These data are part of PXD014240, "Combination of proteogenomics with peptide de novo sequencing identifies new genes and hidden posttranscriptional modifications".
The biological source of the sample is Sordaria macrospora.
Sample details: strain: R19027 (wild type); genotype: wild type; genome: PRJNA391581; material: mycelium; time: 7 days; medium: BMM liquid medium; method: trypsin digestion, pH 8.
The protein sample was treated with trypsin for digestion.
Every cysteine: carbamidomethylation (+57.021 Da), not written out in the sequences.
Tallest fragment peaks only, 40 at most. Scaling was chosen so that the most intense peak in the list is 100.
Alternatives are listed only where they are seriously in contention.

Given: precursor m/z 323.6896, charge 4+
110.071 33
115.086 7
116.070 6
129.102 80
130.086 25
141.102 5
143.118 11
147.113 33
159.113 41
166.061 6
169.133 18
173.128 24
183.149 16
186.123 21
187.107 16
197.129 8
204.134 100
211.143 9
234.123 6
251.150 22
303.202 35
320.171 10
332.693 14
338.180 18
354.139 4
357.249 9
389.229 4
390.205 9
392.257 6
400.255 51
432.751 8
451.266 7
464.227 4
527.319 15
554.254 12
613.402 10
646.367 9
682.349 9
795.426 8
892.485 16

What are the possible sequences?
1. SLHTDKPLPVGK | 0.99

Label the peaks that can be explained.
y(2) = 204.134, y(1)-H2O = 129.102, y(4) = 400.255, y(3) = 303.202, y(1) = 147.113, imm. H = 110.071, y(1)-NH3 = 130.086, a(2) = 173.128, int. LH = 251.150, y(2)-H2O = 186.123, int. PV-CO = 169.133, b(3) = 338.180, y(2)-NH3 = 187.107, int. PL-CO = 183.149, b(8) = 892.485, b(5) = 554.254, b(3)-H2O = 320.171, int. PL = 211.143, p^2 = 646.367, b(6) = 682.349, b(7)^2 = 390.205, int. PV = 197.129, int. HTD = 354.139

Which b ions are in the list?
b3, b5, b6, b7 and b8.

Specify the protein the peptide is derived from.
Large ribosomal subunit protein uL15/eL18 domain-containing protein (SMACR_02075, A0A8S8ZQ26), residues 214 to 225.

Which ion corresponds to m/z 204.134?
The signal at m/z 204.134 is annotated y(2): the last 2 residues (GK), charge 1+.